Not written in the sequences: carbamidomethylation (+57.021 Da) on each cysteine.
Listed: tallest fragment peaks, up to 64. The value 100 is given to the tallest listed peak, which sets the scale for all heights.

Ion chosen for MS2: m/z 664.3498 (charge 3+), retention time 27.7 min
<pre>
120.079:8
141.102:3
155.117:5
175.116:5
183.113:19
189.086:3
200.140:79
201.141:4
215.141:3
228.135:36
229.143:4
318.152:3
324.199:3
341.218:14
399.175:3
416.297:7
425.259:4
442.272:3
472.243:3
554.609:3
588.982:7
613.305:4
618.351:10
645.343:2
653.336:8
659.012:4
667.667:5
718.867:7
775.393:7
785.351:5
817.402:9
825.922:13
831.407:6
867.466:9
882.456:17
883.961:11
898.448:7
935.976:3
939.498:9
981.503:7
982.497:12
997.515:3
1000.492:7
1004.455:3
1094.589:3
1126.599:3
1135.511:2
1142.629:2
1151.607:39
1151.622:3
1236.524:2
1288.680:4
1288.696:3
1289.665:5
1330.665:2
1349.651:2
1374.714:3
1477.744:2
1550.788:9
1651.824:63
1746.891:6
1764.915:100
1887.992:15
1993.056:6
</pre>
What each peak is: {"175.116": "y1", "416.297": "y3", "618.351": "y5", "981.503": "y8", "1094.589": "y9", "1151.607": "y10", "1288.680": "y11", "775.393": "y13++", "825.922": "y14++", "882.456": "y15++", "228.135": "b2", "341.218": "b3", "442.272": "b4", "817.402": "y14-NH3++", "1746.891": "y15-NH3", "200.140": "a2", "189.086": "int. TS", "215.141": "int. LT", "399.175": "int. NFH", "120.079": "imm(F)"}
Candidate: NLLTNFHGLDFTSDKLR, about even, 50% or NLLTNFHGIDFTSDKLR, about even, 50%
Measured neutral mass: 1990.028 Da

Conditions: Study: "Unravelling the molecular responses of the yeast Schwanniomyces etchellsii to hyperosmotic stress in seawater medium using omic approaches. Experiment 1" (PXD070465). Conditions of this sample: organism: Schwanniomyces etchellsii; strain: CECT 11406; material: yeast cells. Proteolysis: trypsin. Instrument = TripleTOF 6600+.